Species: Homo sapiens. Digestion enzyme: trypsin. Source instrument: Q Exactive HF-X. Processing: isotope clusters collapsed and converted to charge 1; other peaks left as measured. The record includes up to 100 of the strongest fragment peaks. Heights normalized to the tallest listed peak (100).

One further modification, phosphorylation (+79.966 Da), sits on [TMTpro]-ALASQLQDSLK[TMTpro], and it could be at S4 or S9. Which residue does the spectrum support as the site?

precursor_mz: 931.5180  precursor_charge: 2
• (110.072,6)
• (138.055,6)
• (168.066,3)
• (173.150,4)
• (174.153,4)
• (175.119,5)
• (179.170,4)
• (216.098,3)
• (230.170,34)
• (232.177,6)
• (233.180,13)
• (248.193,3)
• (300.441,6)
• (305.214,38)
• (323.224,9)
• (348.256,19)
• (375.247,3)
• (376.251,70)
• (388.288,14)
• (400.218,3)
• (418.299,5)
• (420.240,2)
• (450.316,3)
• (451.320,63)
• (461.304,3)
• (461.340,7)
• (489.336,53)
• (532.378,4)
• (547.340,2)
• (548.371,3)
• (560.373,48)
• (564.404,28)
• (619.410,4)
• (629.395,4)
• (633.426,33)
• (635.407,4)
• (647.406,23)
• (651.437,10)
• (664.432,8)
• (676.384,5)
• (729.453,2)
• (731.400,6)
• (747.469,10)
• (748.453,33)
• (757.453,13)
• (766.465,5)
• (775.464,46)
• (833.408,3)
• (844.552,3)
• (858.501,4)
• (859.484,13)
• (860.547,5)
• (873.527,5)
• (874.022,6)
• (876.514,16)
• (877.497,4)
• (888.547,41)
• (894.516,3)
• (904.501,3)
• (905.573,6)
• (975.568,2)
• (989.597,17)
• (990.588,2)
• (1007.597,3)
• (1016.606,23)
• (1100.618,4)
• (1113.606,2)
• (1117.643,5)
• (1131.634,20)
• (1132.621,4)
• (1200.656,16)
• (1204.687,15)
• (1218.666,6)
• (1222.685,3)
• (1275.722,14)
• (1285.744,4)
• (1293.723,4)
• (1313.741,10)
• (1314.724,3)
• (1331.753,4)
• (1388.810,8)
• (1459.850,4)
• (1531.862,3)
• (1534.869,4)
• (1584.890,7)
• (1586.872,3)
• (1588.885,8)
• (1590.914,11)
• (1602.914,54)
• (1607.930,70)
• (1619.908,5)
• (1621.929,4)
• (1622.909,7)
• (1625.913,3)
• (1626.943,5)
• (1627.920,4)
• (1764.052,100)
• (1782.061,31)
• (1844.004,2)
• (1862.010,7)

Site = S9; peptide = [TMTpro]-ALASQLQDS[Phospho]LK[TMTpro]. The ion evidence from b4 at 647.406, b5 at 775.464 and b6 at 888.547 matches a modified S9 and not a modification on S4.

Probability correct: 99%
Fragment annotation:
b1	376.25
y1	451.32
b2	489.34
b3	560.37
b5	775.46
b6	888.55
whole tag	305.21
y4-H3PO4	748.45
y3-H3PO4	633.43
y2	564.40
b4	647.41
b7	1016.61
b8	1131.63
a1	348.26
y6-H3PO4	989.60
y5-H3PO4	876.51
b9-H3PO4	1200.66
y8-H3PO4	1204.69
y9-H3PO4	1275.72
b5-H2O	757.45
a5	747.47
b10-H3PO4	1313.74
y10-H3PO4	1388.81
a2	461.34
y3	731.40
a6	860.55
a3	532.38
a4	619.41
b4-H2O	629.40
internal-SQ	216.10
internal-LASQ	400.22